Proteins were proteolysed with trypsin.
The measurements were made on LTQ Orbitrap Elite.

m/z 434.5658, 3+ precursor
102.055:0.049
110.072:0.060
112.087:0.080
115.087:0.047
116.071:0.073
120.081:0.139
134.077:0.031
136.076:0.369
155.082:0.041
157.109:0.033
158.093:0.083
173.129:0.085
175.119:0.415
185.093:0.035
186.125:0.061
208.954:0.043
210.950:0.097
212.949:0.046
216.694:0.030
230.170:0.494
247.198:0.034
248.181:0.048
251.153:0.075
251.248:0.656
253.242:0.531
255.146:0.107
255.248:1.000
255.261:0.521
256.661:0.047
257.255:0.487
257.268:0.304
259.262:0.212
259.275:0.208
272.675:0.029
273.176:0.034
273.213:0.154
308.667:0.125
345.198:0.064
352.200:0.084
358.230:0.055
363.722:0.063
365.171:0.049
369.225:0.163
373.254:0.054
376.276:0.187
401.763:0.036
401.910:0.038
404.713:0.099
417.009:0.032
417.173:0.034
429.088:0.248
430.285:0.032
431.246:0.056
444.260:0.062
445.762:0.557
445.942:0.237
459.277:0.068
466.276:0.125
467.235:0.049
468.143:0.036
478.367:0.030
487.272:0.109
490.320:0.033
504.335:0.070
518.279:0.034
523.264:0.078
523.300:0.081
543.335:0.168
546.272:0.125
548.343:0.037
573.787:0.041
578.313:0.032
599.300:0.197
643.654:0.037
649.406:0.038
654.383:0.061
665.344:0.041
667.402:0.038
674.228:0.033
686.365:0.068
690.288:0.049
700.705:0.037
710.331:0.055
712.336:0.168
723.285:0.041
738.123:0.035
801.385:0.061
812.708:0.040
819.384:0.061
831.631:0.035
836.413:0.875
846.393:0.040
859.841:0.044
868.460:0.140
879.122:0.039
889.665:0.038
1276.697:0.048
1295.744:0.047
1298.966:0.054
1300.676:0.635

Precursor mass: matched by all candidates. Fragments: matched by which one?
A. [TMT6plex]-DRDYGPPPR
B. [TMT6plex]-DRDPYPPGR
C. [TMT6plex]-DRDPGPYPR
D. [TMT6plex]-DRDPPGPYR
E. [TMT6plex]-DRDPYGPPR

A: [TMT6plex]-DRDYGPPPR.

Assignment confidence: 99%
Peaks accounted for: b5 at 836.413 | tag ion at 230.170 | y1 at 175.119 | immonium Y at 136.076 | b3-NH3 at 599.300 | y3 at 369.225 | y4 at 466.276 | b3(2+) at 308.667 | y2-NH3 at 255.146 | y3-NH3 at 352.200 | y1-NH3 at 158.093 | y5 at 523.300 | immonium R-NH3 at 112.087 | b2(2+) at 251.153 | y6 at 686.365 | b1 at 345.198 | b5-NH3 at 819.384 | y7 at 801.385 | b6(2+) at 467.235 | y1-H2O at 157.109